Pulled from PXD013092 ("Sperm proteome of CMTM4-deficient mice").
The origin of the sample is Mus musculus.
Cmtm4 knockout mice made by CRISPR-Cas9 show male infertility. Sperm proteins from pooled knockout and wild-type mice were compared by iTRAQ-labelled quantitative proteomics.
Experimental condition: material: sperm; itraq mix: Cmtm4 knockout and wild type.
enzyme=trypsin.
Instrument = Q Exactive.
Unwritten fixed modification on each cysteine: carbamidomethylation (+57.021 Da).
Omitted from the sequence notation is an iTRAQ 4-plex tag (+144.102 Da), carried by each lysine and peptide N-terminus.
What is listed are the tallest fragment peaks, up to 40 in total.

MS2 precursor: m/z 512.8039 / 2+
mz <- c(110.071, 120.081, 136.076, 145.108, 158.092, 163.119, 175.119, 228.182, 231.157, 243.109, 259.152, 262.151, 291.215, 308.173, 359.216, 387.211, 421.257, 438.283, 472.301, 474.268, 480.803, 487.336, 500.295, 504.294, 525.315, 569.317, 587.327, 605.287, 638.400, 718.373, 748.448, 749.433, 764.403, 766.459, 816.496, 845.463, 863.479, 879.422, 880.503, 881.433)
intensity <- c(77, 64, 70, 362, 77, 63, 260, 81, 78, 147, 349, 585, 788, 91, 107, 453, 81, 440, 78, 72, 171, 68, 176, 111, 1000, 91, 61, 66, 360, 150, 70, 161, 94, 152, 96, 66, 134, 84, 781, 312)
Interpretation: GGQLSFK, 0.98
Monoisotopic mass: 1023.5957 Da; Backbone bonds with an ion: 5 of 6; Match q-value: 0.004; From protein: Ran GTPase-activating protein 1 (Rangap1, P46061); Protein positions: 20-26; Neutral mass: 1023.593 Da
Peak labels: [(291.22, "y1+"), (438.28, "y2+"), (525.32, "y3+"), (638.40, "y4+"), (766.46, "y5+"), (259.15, "b2+"), (387.21, "b3+"), (500.30, "b4+"), (587.33, "b5+"), (421.26, "y2-NH3+"), (748.45, "y5-H2O+"), (749.43, "y5-NH3+"), (569.32, "b5-H2O+"), (231.16, "a2+"), (359.22, "a3+"), (472.30, "a4+"), (504.29, "parent-NH3++"), (120.08, "imm(F)"), (145.11, "whole tag")]